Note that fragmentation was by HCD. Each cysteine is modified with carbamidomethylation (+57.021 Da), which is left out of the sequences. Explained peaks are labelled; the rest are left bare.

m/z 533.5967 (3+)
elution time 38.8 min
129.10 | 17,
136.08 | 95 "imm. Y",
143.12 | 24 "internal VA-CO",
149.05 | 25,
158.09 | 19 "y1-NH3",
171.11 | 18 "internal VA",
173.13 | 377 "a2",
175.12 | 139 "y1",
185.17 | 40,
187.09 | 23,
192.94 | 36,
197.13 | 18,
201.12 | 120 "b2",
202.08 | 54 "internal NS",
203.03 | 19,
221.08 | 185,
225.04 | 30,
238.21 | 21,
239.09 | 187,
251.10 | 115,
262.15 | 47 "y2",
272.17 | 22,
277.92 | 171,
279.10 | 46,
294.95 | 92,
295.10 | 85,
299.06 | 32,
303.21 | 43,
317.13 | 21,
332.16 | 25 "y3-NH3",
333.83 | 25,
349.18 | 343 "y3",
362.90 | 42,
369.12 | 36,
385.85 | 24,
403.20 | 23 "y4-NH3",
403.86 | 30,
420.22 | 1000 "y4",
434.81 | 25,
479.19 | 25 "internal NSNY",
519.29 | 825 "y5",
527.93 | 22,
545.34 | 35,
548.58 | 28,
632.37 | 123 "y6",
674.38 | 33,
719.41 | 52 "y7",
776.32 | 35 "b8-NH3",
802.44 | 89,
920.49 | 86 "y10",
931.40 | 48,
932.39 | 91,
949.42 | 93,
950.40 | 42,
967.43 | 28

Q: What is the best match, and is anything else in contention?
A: SLNSNYGGSSLVASSR, 99%